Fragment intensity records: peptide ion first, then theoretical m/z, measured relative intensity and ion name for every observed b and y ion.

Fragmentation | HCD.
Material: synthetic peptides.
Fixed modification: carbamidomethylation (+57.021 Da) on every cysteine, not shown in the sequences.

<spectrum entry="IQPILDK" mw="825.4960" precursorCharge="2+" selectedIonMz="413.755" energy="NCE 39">
<m_z>147.1128 242.1499 262.1397 293.1840 339.2027 357.2133 375.2238 488.3079 585.3607</m_z>
<rel>65 20 100 2 4 5 73 19 22</rel>
<assignment>"y1" "b2" "y2" "y5++" "b3" "y6++" "y3" "y4" "y5"</assignment>
</spectrum>

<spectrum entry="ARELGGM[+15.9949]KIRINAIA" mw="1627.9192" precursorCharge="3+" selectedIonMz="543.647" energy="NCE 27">
<m_z>203.1390 274.1761 292.6612 357.1881 366.1789 430.2263 449.7953 470.2722 486.7684 527.2936 564.8190 584.3151 621.3610 636.8765 657.4042 678.3824 713.9010 731.3505 770.4431 779.4483 898.5833</m_z>
<rel>6 1 1 1 2 1 1 2 1 1 2 3 2 1 2 5 100 2 18 1 1</rel>
<assignment>"y2" "y3" "b6++" "b3" "b7++" "b8++" "y8++" "b4" "b9++" "b5" "b10++" "b6" "b11++" "y12++" "y6" "b12++" "b13++" "b7" "b14++" "y14++" "y8"</assignment>
</spectrum>

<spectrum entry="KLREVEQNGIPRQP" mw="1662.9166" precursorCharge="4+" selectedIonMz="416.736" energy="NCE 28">
<m_z>116.0706 242.1863 244.1292 249.1452 333.1857 352.1928 378.2242 400.2303 442.2534 497.2831 499.2749 519.7700 527.7856 755.4410</m_z>
<rel>13 2 2 7 1 6 3 16 17 100 10 8 45 2</rel>
<assignment>"y1" "b2" "y2" "y4++" "b8+++" "b9+++" "b6++" "y3" "b7++" "y4" "b8++" "y9++" "b9++" "b6"</assignment>
</spectrum>

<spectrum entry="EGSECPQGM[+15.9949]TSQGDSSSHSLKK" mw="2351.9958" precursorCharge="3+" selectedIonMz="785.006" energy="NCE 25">
<m_z>147.1128 187.0713 274.1034 275.2078 306.6950 393.7271 403.1460 437.2431 475.3239 523.2673 563.1766 587.2966 612.3828 630.8126 681.3364 699.4148 754.8541 783.3649 847.3941 873.4789 895.9205 975.9359 1040.4572 1045.5272 1083.9731 1103.9524 1112.4839 1173.5858 1260.6179</m_z>
<rel>1 2 2 1 1 1 3 2 3 3 5 1 1 2 6 1 2 17 4 4 100 18 4 3 3 1 1 1 1</rel>
<assignment>"y1" "b2" "b3" "y2" "y5++" "y7++" "b4" "y8++" "y4" "y10++" "b5" "y11++" "y5" "y12++" "y13++" "y6" "y14++" "y15++" "y16++" "y8" "y17++" "y18++" "y19++" "y10" "y20++" "b21++" "y21++" "y11" "y12"</assignment>
</spectrum>

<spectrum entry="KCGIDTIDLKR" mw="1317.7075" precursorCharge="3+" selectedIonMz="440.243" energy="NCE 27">
<m_z>152.1106 175.1190 208.6526 230.1228 266.1661 287.6363 289.1329 303.2139 322.7081 338.1602 346.1544 373.2320 394.7022 416.2980 430.7455 452.2157 459.2384 487.2875 515.7982 531.3250 572.8052 574.2654 595.8135 644.4090 675.3130 745.4567 788.3971 860.4836 903.4241 973.5677 1016.5081 1030.5891</m_z>
<rel>1 14 31 1 13 2 4 13 10 4 1 18 1 26 6 1 7 2 13 100 1 21 27 13 31 6 2 9 5 1 1 1</rel>
<assignment>"y2++" "y1" "y3++" "b4++" "y4++" "b5++" "b2" "y2" "y5++" "b6++" "b3" "y6++" "b7++" "y3" "y7++" "b8++" "b4" "y8++" "y9++" "y4" "b10++" "b5" "y10++" "y5" "b6" "y6" "b7" "y7" "b8" "y8" "b9" "y9"</assignment>
</spectrum>

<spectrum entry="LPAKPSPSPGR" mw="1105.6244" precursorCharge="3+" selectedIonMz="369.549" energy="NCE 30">
<m_z>165.1002 175.1190 211.1441 232.1404 257.1426 297.6841 329.1932 346.2105 349.1850 389.7265 410.2762 413.2325 416.2252 448.7511 497.2774 513.2780 594.3610 600.3100 697.3628 778.4457 825.4577 896.4948</m_z>
<rel>6 6 3 7 13 1 44 1 15 1 1 24 12 12 57 20 2 7 100 1 2 1</rel>
<assignment>"y3++" "y1" "b2" "y2" "y5++" "b6++" "y3" "b7++" "y7++" "b8++" "b4" "y8++" "y4" "y9++" "y10++" "y5" "b6" "y6" "y7" "b8" "y8" "y9"</assignment>
</spectrum>

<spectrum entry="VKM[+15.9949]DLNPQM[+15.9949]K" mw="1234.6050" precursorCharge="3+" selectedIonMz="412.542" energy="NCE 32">
<m_z>147.1128 228.1707 245.6201 260.1334 294.1482 302.1622 317.1549 359.1836 375.2061 422.2068 490.2330 519.2595 568.7756 603.3171 633.3025 717.3600 746.3865 861.4135</m_z>
<rel>6 13 13 57 41 1 1 2 5 9 56 100 3 14 4 4 1 1</rel>
<assignment>"y1" "b2" "b4++" "y4++" "y2" "b5++" "y5++" "b6++" "b3" "y3" "b4" "y4" "y9++" "b5" "y5" "b6" "y6" "y7"</assignment>
</spectrum>

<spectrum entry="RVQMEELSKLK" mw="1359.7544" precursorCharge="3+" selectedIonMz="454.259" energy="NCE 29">
<m_z>147.1128 192.6213 256.1768 260.1969 294.7076 322.6629 384.2354 388.2918 423.7502 475.3239 515.2759 588.4079 607.8317 644.3185 717.4505 773.3610 846.4931 973.4772 977.5336</m_z>
<rel>30 4 11 14 14 5 100 7 4 66 81 44 7 54 47 53 18 5 5</rel>
<assignment>"y1" "b3++" "b2" "y2" "y5++" "b5++" "b3" "y3" "y7++" "y4" "b4" "y5" "b10++" "b5" "y6" "b6" "y7" "b8" "y8"</assignment>
</spectrum>

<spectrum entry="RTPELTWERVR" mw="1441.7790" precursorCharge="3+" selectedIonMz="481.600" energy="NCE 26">
<m_z>175.1190 215.6479 423.7327 480.2747 484.2514 585.3067 593.3224 597.3355 634.8409 643.8462 1013.5051</m_z>
<rel>67 38 11 100 75 34 93 34 48 68 15</rel>
<assignment>"y1" "y3++" "y6++" "y7++" "b4" "b9++" "y9++" "b5" "b10++" "y10++" "b8"</assignment>
</spectrum>

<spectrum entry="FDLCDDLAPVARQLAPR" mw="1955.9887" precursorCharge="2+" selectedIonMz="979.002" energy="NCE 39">
<m_z>175.1190 263.1026 272.1717 343.2088 376.1867 456.2929 504.3091 536.2173 539.8276 584.3515 596.3697 653.8831 711.3966 766.2712 791.4119 847.9540 1007.6109</m_z>
<rel>32 31 18 10 7 8 24 5 14 9 100 50 5 9 9 57 11</rel>
<assignment>"y1" "b2" "y2" "y3" "b3" "y4" "y9++" "b4" "y10++" "y5" "y11++" "y12++" "y13++" "b6" "y14++" "y15++" "y9"</assignment>
</spectrum>